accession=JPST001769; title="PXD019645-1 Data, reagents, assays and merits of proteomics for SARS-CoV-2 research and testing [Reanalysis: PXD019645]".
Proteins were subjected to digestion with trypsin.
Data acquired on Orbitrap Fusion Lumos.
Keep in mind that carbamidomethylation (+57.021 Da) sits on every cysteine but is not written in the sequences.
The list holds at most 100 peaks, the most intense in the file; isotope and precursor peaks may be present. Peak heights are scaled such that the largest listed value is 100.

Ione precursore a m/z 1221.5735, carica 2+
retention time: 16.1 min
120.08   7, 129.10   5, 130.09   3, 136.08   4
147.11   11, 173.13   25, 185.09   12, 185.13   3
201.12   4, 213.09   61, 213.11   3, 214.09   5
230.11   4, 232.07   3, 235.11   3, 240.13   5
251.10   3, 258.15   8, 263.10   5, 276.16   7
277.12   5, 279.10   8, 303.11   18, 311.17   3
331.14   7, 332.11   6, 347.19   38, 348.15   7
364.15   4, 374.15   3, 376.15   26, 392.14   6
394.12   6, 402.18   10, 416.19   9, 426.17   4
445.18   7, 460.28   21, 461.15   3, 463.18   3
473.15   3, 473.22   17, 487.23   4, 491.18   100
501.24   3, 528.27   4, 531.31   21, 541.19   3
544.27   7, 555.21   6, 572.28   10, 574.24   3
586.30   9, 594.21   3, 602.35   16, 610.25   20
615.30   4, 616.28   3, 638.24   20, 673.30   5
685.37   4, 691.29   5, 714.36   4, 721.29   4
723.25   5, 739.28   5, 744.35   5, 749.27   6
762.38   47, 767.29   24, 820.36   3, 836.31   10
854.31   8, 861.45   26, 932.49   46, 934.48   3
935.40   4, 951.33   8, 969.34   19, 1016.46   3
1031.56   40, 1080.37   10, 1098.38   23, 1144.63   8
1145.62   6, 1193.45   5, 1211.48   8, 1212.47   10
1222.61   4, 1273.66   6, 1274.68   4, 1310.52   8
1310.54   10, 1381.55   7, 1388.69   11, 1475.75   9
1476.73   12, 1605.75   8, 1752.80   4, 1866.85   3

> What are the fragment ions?
120.08: immonium F
129.10: y1-H2O+
130.09: y1-NH3+
136.08: immonium Y
147.11: y1+
173.13: a2+
201.12: b2+
258.15: y2-H2O+
276.16: y2+
303.11: internal-CAA
331.14: internal-AVC
332.11: internal-ESD
347.19: y3+
364.15: internal-FES
376.15: internal-PDY
392.14: internal-DFE
394.12: internal-DYD
402.18: internal-AVCA
416.19: internal-CAAI
426.17: internal-YDF
460.28: y4+
491.18: internal-PDYD
531.31: y5+
541.19: internal-DYDF
555.21: internal-YDFE
602.35: y6+
638.24: internal-PDYDF
691.29: b6+
762.38: y7+
767.29: internal-PDYDFE
820.36: b7-H2O+
861.45: y8+
932.49: y9+
1031.56: y10+
1144.63: y11+
1475.75: y14+

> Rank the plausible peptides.
SIPDYDFESDEIVAVCAAIAEK
How sure: 99%

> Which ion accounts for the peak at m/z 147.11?
The signal at m/z 147.11 is annotated y1+: the last residue (K), charge 1+.

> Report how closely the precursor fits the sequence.
Taking 1221.5727 as the calculated m/z, the error equals +0.7 ppm.

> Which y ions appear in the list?
y1, y2, y3, y4, y5, y6, y7, y8, y9, y10, y11 and y14.